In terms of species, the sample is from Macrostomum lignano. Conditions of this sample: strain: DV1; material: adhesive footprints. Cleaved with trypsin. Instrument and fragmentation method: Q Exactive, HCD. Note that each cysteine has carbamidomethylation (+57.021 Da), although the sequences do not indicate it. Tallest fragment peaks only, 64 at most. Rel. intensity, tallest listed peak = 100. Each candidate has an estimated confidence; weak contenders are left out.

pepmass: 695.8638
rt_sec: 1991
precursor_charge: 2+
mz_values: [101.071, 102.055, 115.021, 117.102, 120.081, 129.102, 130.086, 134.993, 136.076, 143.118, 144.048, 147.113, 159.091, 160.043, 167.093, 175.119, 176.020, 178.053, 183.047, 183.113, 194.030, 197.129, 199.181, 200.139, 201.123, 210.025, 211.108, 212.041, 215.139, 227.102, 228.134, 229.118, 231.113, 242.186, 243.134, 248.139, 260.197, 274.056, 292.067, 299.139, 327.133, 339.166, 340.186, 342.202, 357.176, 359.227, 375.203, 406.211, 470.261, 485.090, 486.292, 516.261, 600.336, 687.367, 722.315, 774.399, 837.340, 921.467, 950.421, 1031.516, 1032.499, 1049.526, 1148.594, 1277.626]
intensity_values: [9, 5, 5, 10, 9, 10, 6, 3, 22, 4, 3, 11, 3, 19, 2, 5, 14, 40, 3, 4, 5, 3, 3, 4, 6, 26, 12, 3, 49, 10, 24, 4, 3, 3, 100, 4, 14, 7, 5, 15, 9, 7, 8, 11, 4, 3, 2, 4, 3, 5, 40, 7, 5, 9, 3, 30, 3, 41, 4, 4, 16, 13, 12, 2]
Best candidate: IEVQFSSNPELK
Estimated probability: 99%
Elemental formula: C62H99N15O21
Error: -0.7 ppm
Share of listed intensity explained: 67%
Neutral mass: 1389.713 Da
Matched peaks: 101.071: immonium Q, 102.055: immonium E, 120.081: immonium F, 129.102: y1-H2O, 130.086: y1-NH3, 147.113: y1, 200.139: VQ-CO internal, 201.123: EV-CO internal, 211.108: EV-H2O internal, 215.139: a2, 227.102: PE internal, 228.134: VQ internal, 229.118: EV internal, 242.186: y2-H2O, 243.134: b2, 260.197: y2, 339.166: EVQ-H2O internal, 340.186: PEL internal, 342.202: b3, 357.176: EVQ internal, 375.203: VQF internal, 470.261: b4, 486.292: y4, 516.261: y9-H2O^2+, 600.336: y5, 687.367: y6, 774.399: y7, 921.467: y8, 1031.516: y9-H2O, 1032.499: y9-NH3, 1049.526: y9, 1148.594: y10, 1277.626: y11